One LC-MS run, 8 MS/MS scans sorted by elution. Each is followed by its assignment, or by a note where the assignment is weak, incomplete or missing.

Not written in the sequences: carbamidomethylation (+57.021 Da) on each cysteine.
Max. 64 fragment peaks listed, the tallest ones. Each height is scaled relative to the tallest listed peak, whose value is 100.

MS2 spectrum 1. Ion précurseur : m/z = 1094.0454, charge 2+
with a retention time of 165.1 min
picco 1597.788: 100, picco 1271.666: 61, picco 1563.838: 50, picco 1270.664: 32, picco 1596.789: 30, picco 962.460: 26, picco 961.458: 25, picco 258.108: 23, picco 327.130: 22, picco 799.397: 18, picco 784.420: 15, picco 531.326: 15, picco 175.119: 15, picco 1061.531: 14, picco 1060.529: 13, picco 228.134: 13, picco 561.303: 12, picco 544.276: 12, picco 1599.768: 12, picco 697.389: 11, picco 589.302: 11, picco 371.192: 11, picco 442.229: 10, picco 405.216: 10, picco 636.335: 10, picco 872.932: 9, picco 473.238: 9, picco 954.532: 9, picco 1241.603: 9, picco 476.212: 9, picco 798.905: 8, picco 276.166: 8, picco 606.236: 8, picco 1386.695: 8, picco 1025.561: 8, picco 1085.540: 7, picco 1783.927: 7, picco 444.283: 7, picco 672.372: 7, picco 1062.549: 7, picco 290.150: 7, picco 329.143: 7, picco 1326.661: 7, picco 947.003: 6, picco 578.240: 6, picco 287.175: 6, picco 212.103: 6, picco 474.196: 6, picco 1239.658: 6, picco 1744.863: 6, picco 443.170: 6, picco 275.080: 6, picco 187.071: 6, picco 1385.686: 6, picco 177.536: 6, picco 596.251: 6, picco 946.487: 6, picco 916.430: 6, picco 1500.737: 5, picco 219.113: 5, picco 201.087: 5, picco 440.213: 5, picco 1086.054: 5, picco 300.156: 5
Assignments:
y1 +R	175.12
y5	531.33
y9	961.46
y10 +V	1060.53
y12 +PI	1270.66
y13 +D	1385.69
y14 +N[Deamidated]	1500.74
y15 +P	1597.79
y15++	799.40
y16 +F	1744.86
y16++	872.93
b4	371.19
b5 +A	442.23
b6 +F	589.30
a6	561.30
int GEA	258.11
int LGE	300.16
y9 M+1	962.46
y10 M+1	1061.53
y12 M+1	1271.67
y13 M+1	1386.70
Putative IDs: {"ALGEAFPN[Deamidated]DPIVGEEDATALR as its M+1 isotope": "toss-up", "ALGEAFPNDPIVGEEDATALR as its M+2 isotope": "long shot"}
The 1 Da shift has two readings: isotope or deamidation.

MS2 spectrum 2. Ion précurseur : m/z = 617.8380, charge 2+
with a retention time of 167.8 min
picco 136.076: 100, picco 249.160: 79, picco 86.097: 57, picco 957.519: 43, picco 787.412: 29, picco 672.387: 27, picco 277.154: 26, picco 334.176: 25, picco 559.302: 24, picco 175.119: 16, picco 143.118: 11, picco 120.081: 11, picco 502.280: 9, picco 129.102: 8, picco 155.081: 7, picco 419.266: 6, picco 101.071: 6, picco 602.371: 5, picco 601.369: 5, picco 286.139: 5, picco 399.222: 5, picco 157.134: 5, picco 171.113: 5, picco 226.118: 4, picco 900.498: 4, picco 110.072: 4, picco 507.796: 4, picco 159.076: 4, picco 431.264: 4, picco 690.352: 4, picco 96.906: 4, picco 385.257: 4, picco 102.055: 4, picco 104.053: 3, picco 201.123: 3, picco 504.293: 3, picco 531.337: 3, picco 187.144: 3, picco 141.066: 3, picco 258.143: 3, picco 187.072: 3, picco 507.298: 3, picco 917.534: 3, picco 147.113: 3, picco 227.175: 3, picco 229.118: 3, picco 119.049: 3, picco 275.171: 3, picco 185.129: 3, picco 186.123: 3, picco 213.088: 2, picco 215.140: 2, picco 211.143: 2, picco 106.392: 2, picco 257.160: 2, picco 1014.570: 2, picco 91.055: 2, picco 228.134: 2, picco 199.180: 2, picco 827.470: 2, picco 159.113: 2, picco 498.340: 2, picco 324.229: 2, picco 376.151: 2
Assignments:
y1 +R	175.12
y4 +PMV	502.28
y5 +G	559.30
y6 +L	672.39
y7 +D	787.41
y8 +I	900.50
y9 +G	957.52
b2 +YL	277.15
b3 +G	334.18
y2-NH3	257.16
a2	249.16
int LG-CO	143.12
int GP	155.08
int LG	171.11
int ID-CO	201.12
int ID	229.12
int GID	286.14
int LGID	399.22
immonium L/I	86.10
immonium M	104.05
immonium Y	136.08
Putative IDs: {"YLGIDLGPMVR as its M+1 isotope": "near certain"}
PTMs: none
Formula: C56H92N14O15S
Intensity explained: 76%
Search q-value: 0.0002

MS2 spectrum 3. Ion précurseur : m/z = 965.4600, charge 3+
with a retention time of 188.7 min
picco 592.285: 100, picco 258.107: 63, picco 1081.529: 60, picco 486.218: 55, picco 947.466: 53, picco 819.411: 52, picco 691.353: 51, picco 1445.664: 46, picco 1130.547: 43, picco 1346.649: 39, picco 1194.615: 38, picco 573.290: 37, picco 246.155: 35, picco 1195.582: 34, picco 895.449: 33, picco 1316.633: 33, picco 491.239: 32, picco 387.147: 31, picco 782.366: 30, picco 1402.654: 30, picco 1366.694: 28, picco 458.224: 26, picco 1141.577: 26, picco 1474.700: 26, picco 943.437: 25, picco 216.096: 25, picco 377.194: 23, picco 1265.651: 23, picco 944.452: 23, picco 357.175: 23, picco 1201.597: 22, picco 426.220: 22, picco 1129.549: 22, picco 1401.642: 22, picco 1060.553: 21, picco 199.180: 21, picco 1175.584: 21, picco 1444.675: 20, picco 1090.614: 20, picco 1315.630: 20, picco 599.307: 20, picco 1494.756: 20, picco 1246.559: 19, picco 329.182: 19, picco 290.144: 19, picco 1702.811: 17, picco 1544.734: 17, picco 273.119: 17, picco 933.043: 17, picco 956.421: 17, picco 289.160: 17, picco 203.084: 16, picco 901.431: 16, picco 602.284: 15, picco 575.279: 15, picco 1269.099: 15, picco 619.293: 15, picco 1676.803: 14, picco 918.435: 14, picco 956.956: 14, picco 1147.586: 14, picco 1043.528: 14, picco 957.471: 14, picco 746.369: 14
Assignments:
y2 +AR	246.16
y3 +M	377.19
y4 +N	491.24
y5 +T	592.29
y6 +V	691.35
y7 +Q	819.41
y8 +Q	947.47
y9 +L	1060.55
y10 +D	1175.58
y12 +GN	1346.65
y14 +GA	1474.70
y16 +TT	1676.80
b4	387.15
b5 +V	486.22
b6 +I	599.31
b7 +F	746.37
y9-NH3	1043.53
y18-NH3++	944.45
y27-H2O++	1402.65
b14-H2O	1401.64
a5	458.22
int MA	203.08
int TN	216.10
int QVT	329.18
int DLQ	357.18
Putative IDs: {"AAEDVIFGDAEVTTGAGNDLQQVTNMAR as its M+1 isotope": "near certain"}
PTMs: none
Formula: C120H193N35O46S
Intensity explained: 45%
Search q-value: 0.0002

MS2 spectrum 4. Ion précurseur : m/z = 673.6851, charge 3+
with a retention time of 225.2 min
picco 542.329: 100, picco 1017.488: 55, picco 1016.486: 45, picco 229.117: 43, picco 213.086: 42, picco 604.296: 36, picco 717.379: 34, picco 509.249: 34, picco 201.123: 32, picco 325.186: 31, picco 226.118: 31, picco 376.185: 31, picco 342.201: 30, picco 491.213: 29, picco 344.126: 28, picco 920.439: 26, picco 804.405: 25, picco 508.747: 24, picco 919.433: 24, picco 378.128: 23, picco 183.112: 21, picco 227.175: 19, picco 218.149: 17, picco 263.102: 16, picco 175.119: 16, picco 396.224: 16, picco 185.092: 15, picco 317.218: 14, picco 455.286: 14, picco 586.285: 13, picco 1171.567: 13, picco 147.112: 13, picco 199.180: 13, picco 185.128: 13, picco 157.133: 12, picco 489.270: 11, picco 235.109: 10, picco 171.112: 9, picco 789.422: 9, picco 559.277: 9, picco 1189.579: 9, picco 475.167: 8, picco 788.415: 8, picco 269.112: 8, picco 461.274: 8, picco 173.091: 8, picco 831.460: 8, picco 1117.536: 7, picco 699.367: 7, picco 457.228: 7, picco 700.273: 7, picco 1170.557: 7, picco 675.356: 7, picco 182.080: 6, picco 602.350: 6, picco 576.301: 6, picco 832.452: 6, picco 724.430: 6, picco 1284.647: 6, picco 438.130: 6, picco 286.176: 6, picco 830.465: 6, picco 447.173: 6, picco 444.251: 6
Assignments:
y1 +K	147.11
y2 +A	218.15
y3 +V	317.22
y5 +PQ	542.33
y7 +MM	804.41
y8 +D	919.43
y9 +P	1016.49
y9++	508.75
y10 +T	1117.54
b2 +LD	229.12
b3 +F	376.19
b4 +D	491.21
b5 +L	604.30
b6 +L	717.38
b7 +I	830.47
y11-H2O	1170.56
b5-H2O	586.29
b6-H2O	699.37
a2	201.12
a5	576.30
int IA-CO	157.13
int VA	171.11
int AT	173.09
int PD-CO	185.09
int IA	185.13
int LL-CO	199.18
int PD	213.09
int PQ	226.12
int LL	227.18
int DF-CO	235.11
int DF	263.10
int IAT	286.18
int PQV	325.19
int DLL	342.20
int PDM	344.13
int DFD	378.13
int PQVA	396.22
int DLLI	455.29
int PDMM	475.17
int FDLL	489.27
int PDMMPQ	700.27
y9++ M+1	509.25
y8 M+1	920.44
y9 M+1	1017.49
y11-H2O M+1	1171.57
Putative IDs: {"LDFDLLIATPDMMPQVAK as its M+1 isotope": "near certain"}
PTMs: none
Formula: C91H148N20O27S2
Intensity explained: 86%
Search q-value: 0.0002

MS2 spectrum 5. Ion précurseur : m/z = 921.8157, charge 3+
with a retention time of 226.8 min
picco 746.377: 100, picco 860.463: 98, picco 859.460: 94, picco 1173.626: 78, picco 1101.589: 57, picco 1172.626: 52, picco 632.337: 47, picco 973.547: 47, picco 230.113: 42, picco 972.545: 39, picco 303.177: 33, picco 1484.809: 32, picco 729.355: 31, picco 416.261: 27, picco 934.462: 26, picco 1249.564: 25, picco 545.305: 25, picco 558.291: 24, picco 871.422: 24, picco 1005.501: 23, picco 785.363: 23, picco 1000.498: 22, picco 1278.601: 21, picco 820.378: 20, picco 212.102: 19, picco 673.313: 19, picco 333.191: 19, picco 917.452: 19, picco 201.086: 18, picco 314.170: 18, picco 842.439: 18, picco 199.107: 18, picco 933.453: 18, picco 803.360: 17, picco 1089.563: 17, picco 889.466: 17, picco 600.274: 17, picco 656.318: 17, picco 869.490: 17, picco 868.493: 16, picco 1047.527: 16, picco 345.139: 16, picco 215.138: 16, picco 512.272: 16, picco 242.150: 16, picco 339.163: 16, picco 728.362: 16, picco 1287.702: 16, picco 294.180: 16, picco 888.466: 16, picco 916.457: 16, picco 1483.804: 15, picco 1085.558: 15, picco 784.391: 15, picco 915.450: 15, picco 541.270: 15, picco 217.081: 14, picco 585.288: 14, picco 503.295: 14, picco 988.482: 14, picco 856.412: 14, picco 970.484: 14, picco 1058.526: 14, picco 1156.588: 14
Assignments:
y2 +QR	303.18
y3 +L	416.26
y4 +E	545.31
y5 +S	632.34
y6 +N	746.38
y7 +L	859.46
y8 +I	972.55
y9 +E	1101.59
y10 +A	1172.63
y13 +PTL	1483.80
b2 +TQ	230.11
b5 +TNL	558.29
b6 +D	673.31
b7 +F	820.38
y6-H2O	728.36
y6-NH3	729.36
y7-NH3	842.44
b2-H2O	212.10
b7-NH3	803.36
b8-H2O	915.45
int PT	199.11
int AE	201.09
int TL	215.14
int SE	217.08
int LQ	242.15
int LAE	314.17
int AASD	345.14
int PTLAE	512.27
y7 M+1	860.46
b8-H2O M+1	916.46
y8 M+1	973.55
y10 M+1	1173.63
y13 M+1	1484.81
Putative IDs: {"TQTNLDFLAASDPTLAEILNSELQR as its M+3 isotope": "near certain"}
PTMs: none
Formula: C119H194N32O43
Intensity explained: 67%
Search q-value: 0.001

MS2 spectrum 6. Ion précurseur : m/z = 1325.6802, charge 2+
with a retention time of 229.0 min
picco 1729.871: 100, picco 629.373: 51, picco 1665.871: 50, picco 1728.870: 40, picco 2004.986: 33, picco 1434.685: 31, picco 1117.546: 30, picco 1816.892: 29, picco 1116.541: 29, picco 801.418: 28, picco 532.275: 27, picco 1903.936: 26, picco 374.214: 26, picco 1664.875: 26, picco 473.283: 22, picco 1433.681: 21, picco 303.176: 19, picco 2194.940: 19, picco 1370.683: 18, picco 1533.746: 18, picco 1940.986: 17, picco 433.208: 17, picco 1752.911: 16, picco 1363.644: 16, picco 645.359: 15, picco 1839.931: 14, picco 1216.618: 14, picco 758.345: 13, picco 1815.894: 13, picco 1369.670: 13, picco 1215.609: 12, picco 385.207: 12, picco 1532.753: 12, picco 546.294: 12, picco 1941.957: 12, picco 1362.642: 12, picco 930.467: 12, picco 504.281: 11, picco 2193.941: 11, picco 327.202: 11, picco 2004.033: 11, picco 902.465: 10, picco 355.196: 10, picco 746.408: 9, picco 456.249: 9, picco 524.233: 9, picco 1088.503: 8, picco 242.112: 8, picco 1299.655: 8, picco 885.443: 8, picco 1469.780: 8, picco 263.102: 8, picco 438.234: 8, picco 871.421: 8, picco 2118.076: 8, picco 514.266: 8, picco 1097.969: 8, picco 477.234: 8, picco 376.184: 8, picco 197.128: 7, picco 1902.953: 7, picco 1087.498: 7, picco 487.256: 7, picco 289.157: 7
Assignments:
y3 +GAR	303.18
y4 +A	374.21
y5 +V	473.28
y7 +GV	629.37
y9 +GD	801.42
y10 +E	930.47
y11 +W	1116.54
y12 +V	1215.61
y13 +M[Oxidation]	1362.64
y14 +A	1433.68
y15 +V	1532.75
y17 +PV	1728.87
y18 +S	1815.89
b4	385.21
b5 +F	532.28
b6 +I	645.36
b7 +T	746.41
y17-CH4SO	1664.88
b5-H2O	514.27
b9-H2O	902.47
a5	504.28
int GVVA	327.20
int DFI	376.18
int DFIT	477.23
y11 M+1	1117.55
y12 M+1	1216.62
y13 M+1	1363.64
y14 M+1	1434.69
y15 M+1	1533.75
y17-CH4SO M+1	1665.87
y17 M+1	1729.87
y18 M+1	1816.89
Putative IDs: {"GLVDFITSSPVVAM[Oxidation]VWEGDGVVAGAR as its M+2 isotope": "near certain"}
PTMs: oxidation on M14
Formula: C118H186N30O37S
Intensity explained: 66%
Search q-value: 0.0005

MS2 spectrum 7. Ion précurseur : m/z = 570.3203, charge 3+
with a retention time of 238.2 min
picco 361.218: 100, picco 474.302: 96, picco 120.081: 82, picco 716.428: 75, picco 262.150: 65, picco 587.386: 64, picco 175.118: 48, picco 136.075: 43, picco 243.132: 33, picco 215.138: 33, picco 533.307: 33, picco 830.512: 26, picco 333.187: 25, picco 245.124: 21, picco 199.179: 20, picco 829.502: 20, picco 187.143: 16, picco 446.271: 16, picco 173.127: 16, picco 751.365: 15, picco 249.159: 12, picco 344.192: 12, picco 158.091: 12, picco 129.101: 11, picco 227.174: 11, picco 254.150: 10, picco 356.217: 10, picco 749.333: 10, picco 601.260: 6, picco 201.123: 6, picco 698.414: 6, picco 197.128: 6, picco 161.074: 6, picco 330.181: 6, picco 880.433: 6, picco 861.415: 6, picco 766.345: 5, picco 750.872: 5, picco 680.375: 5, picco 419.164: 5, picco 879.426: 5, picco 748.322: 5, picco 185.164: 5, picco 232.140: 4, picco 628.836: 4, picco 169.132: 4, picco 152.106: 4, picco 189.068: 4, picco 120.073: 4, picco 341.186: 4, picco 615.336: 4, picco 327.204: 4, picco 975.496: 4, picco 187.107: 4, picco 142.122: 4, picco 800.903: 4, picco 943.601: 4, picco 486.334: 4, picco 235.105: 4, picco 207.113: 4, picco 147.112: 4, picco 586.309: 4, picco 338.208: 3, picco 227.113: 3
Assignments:
y1 +R	175.12
y2 +S	262.15
y3 +V	361.22
y4 +L	474.30
y5 +L	587.39
y6 +E	716.43
b2 +LT	215.14
b7	766.35
b8 +L	879.43
y1-NH3	158.09
y2-NH3	245.12
y3-NH3	344.19
y6-H2O	698.41
b2-H2O	197.13
b3-H2O	254.15
b8-H2O	861.42
a2	187.14
int GM-CO	161.07
int SL-CO	173.13
int VS	187.11
int GM	189.07
int LL-CO	199.18
int SL	201.12
int FS-CO	207.11
int LL	227.17
int FS	235.11
int LE	243.13
int LLE-H2O	338.21
int LLE	356.22
immonium F	120.08
b8 M+1	880.43
Putative IDs: {"LTGMEFSLLELLVSR as its M+1 isotope": "near certain"}
PTMs: none
Formula: C77H130N18O23S
Intensity explained: 72%
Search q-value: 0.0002

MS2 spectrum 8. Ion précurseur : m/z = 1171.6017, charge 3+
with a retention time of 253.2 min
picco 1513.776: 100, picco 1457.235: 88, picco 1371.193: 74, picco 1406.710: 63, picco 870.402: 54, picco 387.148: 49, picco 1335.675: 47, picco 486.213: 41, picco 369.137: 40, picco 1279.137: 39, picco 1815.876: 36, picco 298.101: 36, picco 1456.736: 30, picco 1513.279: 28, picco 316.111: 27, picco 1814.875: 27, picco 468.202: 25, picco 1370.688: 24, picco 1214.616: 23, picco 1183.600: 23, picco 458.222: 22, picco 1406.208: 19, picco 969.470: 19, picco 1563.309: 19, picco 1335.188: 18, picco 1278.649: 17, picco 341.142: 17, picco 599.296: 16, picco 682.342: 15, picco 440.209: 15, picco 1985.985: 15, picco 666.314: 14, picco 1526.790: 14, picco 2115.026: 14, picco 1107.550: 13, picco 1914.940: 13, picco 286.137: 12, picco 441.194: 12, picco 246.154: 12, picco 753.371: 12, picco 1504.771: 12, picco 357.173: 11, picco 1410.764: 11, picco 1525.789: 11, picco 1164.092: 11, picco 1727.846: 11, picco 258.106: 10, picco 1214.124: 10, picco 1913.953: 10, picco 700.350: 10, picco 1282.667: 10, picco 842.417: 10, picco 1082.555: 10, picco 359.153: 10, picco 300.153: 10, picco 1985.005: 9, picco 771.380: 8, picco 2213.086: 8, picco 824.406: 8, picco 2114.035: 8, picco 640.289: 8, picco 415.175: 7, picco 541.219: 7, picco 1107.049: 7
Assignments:
y2 +AR	246.15
y6	666.31
y8 +GF	870.40
y9 +V	969.47
y10 +L	1082.56
y11 +T	1183.60
y12 +V	1282.67
y13 +K	1410.76
y14 +D	1525.79
y16 +SD	1727.85
y17 +S	1814.88
y18 +V	1913.95
y20 +EA	2114.04
y21 +V	2213.09
y21++	1107.05
y23++ +TI	1214.12
y24++ +E	1278.65
y25++ +L	1335.19
y26++ +A	1370.69
y27++ +A	1406.21
y28++ +T	1456.74
y29++ +L	1513.28
b3 +EAD	316.11
b4 +A	387.15
b5 +V	486.21
b6 +L	599.30
b7 +T	700.35
b8 +A	771.38
b9 +A	842.42
b15	1526.79
b20	1985.99
y29-NH3++	1504.77
b3-H2O	298.10
b4-H2O	369.14
b5-H2O	468.20
b7-H2O	682.34
b8-H2O	753.37
b9-H2O	824.41
a4	359.15
a5	458.22
int ADA	258.11
int DAV	286.14
int VEA	300.15
int ADAV	357.17
y21++ M+1	1107.55
y23++ M+1	1214.62
y26++ M+1	1371.19
y27++ M+1	1406.71
y28++ M+1	1457.24
y29++ M+1	1513.78
y17 M+1	1815.88
y18 M+1	1914.94
y20 M+1	2115.03
Putative IDs: {"EADAVLTAALETIVEAVSSDDKVTLVGFGSFEAR as its M+2 isotope": "near certain"}
PTMs: none
Formula: C154H248N38O55
Intensity explained: 86%
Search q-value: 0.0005

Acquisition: Proteolysis: trypsin. Acquisition details: instrument Q Exactive, fragmentation HCD.